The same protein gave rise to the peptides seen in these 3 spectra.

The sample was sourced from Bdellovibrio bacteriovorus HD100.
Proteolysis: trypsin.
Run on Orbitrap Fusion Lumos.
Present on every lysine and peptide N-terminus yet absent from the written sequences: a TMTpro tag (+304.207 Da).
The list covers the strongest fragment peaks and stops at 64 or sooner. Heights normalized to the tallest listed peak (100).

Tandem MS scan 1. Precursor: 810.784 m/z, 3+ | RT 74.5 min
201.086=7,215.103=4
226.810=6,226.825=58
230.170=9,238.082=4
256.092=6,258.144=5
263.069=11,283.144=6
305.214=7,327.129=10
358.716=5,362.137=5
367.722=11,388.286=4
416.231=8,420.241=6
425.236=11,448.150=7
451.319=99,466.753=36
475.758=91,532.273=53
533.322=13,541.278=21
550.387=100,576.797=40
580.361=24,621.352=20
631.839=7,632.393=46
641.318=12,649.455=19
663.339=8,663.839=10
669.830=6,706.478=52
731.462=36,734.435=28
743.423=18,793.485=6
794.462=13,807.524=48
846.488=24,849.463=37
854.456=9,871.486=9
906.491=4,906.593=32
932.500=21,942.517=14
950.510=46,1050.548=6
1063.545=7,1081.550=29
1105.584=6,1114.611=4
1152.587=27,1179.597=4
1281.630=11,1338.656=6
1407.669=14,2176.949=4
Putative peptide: SQTLDTMAEGSVVTGVVK - confident
Fragment assignments:
  201.086 int AE
  258.144 int VTG
  305.214 cleaved tag
  451.319 y1
  550.387 y2
  621.352 b3
  649.455 y3
  706.478 y4
  734.435 b4
  807.524 y5
  849.463 b5
  906.593 y6
  932.500 b6-18
  950.510 b6
  1063.545 b7-18
  1081.550 b7
  1152.587 b8
  1281.630 b9
  1338.656 b10
  1407.669 b11-18
Likely co-fragmented peptide: DLVVDM[+15.9949]GQFYAQYEK [z=3] - b2 533.322, y2 580.361, b3 632.393, b4 731.462, y3 743.423, b5 846.488, y4 871.486, y5 942.517, b7 1050.548, y6 1105.584

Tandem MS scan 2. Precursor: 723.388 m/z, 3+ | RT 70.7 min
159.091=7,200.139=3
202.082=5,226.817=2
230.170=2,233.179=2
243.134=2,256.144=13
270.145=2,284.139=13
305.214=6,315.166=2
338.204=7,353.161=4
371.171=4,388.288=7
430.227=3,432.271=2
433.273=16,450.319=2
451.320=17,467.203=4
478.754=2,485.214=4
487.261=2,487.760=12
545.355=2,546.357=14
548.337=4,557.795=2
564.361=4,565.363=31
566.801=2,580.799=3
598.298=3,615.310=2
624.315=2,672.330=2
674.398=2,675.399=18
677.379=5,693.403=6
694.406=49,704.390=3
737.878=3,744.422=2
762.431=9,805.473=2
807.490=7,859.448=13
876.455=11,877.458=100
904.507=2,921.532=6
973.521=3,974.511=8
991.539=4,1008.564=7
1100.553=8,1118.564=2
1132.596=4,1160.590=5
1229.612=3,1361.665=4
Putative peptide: QLESDPWSNIENK - confident
Fragment assignments:
  159.091 imm. W
  202.082 int SN
  243.134 int LE
  256.144 int PW-28
  284.139 int PW
  305.214 cleaved tag
  315.166 int SNI
  353.161 int PWS-18
  371.171 int PWS
  433.273 b1
  451.320 y1
  485.214 int PWSN
  546.357 b2
  548.337 y2-17
  565.363 y2
  598.298 int PWSNI
  675.399 b3
  677.379 y3-17
  694.406 y3
  744.422 b4-18
  762.431 b4
  807.490 y4
  859.448 b5-18
  877.458 b5
  904.507 y5-17
  921.532 y5
  974.511 b6
  991.539 y6-17
  1008.564 y6
  1132.596 a7
  1160.590 b7
  1229.612 b8-18
  1361.665 b9

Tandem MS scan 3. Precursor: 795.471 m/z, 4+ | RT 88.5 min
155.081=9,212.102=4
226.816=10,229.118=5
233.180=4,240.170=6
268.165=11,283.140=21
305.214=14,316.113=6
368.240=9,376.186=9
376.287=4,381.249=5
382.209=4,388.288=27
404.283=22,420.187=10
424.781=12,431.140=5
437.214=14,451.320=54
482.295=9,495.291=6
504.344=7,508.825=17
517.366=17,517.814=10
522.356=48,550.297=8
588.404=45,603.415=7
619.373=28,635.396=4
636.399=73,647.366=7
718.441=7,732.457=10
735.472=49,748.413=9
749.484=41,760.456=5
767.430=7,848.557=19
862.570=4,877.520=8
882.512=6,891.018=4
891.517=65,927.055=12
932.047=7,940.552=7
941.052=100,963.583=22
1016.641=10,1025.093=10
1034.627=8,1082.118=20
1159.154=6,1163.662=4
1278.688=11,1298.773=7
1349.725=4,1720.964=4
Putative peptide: VLAFLDAEDAKVPANPGILNAK - confident
Fragment assignments:
  155.081 int PG
  212.102 int NP
  229.118 int LD
  268.165 int VPA
  283.140 int PAN
  305.214 cleaved tag
  316.113 int DAE
  376.186 int FLD
  376.287 a1
  381.249 int PGIL
  382.209 int VPAN
  404.283 b1
  431.140 int DAED
  437.214 int PANPG
  451.320 y1
  495.291 int PGILN
  504.344 y2-18
  508.825 y7^2+
  517.366 b2
  522.356 y2
  550.297 int PANPGI
  588.404 b3
  603.415 int AKV
  619.373 y3-17
  636.399 y3
  718.441 int DAKV
  732.457 y4-17
  735.472 b4
  748.413 int EDAK
  749.484 y4
  848.557 b5
  862.570 y5
  882.512 b11-18^2+
  891.517 b11^2+
  932.047 b12-18^2+
  941.052 b12^2+
  963.583 b6
  1016.641 y7
  1025.093 b14^2+
  1034.627 b7
  1082.118 b15^2+
  1159.154 b17^2+
  1163.662 b8
  1278.688 b9
  1298.773 y10
  1349.725 b10

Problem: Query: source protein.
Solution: Small ribosomal subunit protein bS1 (rpsA, Q6MP05).

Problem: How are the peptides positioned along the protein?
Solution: VLAFLDAEDAKVPANPGILNAK (11-32), SQTLDTMAEGSVVTGVVK (216-233), QLESDPWSNIENK (468-480).

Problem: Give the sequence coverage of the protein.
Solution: That is 53 of 595 residues, so 9%.